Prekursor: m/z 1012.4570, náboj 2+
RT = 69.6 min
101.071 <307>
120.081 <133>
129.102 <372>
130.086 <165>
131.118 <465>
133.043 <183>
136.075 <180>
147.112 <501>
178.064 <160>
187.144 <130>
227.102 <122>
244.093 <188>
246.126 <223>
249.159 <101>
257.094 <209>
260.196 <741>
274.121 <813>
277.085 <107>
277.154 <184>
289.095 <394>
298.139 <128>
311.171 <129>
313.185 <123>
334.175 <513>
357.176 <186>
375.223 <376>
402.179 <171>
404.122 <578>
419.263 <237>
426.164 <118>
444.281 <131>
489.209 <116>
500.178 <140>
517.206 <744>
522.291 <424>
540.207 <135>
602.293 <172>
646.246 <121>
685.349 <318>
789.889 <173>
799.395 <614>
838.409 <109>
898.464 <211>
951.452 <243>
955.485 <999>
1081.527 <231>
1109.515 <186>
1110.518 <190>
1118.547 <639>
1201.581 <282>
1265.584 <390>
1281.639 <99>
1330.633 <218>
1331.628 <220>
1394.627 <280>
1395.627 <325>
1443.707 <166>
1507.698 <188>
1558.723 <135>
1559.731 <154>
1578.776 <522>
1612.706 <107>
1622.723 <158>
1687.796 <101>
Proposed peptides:
  IC[+57.0215]QDLEM[+15.9949]YGVNYFDIK [0.99]
Modified residues: carbamidomethylation on C2 and oxidation on M7 | Chemical formula: C90H134N20O29S2 | Share of listed intensity explained: 70%
Identified fragments:
101.071 <307> [Q immonium]
120.081 <133> [F immonium]
129.102 <372> [y1-18]
130.086 <165> [y1-17]
131.118 <465> [n/a]
133.043 <183> [C(cam) immonium]
136.075 <180> [Y immonium]
147.112 <501> [y1]
178.064 <160> [n/a]
187.144 <130> [n/a]
227.102 <122> [n/a]
244.093 <188> [internal-QD]
246.126 <223> [a2]
249.159 <101> [n/a]
257.094 <209> [n/a]
260.196 <741> [y2]
274.121 <813> [b2]
277.085 <107> [internal-EM[+15.9949]]
277.154 <184> [n/a]
289.095 <394> [internal-C[+57.0215]Q]
298.139 <128> [n/a]
311.171 <129> [n/a]
313.185 <123> [n/a]
334.175 <513> [n/a]
357.176 <186> [internal-QDL]
375.223 <376> [y3]
402.179 <171> [b3]
404.122 <578> [internal-C[+57.0215]QD]
419.263 <237> [n/a]
426.164 <118> [internal-YFD]
444.281 <131> [n/a]
489.209 <116> [a4]
500.178 <140> [b4-17]
517.206 <744> [b4]
522.291 <424> [y4]
540.207 <135> [internal-NYFD]
602.293 <172> [n/a]
646.246 <121> [n/a]
685.349 <318> [y5]
789.889 <173> [n/a]
799.395 <614> [y6]
838.409 <109> [n/a]
898.464 <211> [y7]
951.452 <243> [n/a]
955.485 <999> [y8]
1081.527 <231> [n/a]
1109.515 <186> [n/a]
1110.518 <190> [n/a]
1118.547 <639> [y9]
1201.581 <282> [y10-64]
1265.584 <390> [y10]
1281.639 <99> [n/a]
1330.633 <218> [y11-64]
1331.628 <220> [y11-64 iso1]
1394.627 <280> [y11]
1395.627 <325> [y11 iso1]
1443.707 <166> [y12-64]
1507.698 <188> [y12]
1558.723 <135> [n/a]
1559.731 <154> [n/a]
1578.776 <522> [n/a]
1612.706 <107> [n/a]
1622.723 <158> [y13]
1687.796 <101> [n/a]

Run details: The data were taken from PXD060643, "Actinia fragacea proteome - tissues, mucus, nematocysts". This one is from Actinia fragacea. The sample: material: nematocysts; extract: SDT buffer protein extract, trypsin digest. Proteolytic enzyme: trypsin. The data come from Q Exactive HF.